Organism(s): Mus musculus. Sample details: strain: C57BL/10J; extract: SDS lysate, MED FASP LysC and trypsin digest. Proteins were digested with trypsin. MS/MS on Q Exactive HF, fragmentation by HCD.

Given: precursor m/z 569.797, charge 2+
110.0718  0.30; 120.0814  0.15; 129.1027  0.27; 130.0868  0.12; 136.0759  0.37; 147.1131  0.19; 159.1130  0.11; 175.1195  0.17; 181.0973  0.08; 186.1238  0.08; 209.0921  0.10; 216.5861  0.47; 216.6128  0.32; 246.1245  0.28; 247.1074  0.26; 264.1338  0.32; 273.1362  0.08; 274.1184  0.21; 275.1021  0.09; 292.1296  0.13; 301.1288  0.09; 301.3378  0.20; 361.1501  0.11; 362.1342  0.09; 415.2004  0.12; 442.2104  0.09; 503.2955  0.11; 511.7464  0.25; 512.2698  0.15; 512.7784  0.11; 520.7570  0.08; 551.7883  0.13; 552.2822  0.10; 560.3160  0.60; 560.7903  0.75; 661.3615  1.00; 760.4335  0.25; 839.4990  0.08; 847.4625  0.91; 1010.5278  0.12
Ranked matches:
1. QYSVTGSAVAR, near certain, 99%
Modified residues: none
Formula: C48H79N15O17
Share of listed intensity explained: 55%
Backbone bonds with an ion: 7 of 10
Order taken from the database: S7-A10
Annotation: Imm-Y = 136.0759; y1 = 175.1195; a2 = 264.1338; b2-H2O = 274.1184; b2-NH3 = 275.1021; b2 = 292.1296; b3-H2O = 361.1501; b3-NH3 = 362.1342; y5 = 503.2955; y6 = 560.3160; precursor-H2O²⁺ = 560.7903; y7 = 661.3615; y8 = 760.4335; y9 = 847.4625; y10 = 1010.5278